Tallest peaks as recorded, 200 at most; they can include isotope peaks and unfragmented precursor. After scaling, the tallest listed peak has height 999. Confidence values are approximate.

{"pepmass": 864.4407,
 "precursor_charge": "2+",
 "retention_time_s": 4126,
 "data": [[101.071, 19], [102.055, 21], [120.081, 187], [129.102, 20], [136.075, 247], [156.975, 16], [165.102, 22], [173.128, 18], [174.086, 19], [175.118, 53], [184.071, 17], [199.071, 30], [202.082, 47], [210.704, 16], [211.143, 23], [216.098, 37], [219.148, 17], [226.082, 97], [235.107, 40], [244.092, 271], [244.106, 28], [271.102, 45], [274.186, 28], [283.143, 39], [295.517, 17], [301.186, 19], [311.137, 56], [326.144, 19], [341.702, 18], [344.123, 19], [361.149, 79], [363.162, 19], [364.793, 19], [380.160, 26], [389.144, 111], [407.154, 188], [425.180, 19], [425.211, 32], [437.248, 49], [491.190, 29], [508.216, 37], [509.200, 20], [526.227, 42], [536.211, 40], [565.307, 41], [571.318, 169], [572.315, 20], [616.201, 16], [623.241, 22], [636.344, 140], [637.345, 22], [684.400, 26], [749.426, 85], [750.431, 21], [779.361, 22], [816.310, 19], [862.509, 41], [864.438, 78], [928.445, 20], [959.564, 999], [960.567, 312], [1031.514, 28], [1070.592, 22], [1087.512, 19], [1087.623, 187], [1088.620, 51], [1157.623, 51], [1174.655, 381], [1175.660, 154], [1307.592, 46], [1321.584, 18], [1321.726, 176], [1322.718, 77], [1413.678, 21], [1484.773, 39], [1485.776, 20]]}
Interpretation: unidentified
Measured neutral mass: 1726.867 Da

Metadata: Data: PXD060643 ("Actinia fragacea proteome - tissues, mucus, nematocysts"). The sample was sourced from Actinia fragacea. Experimental condition: material: nematocysts; extract: SDT buffer protein extract, trypsin digest. Proteins were subjected to digestion with trypsin. The instrument used was Q Exactive HF.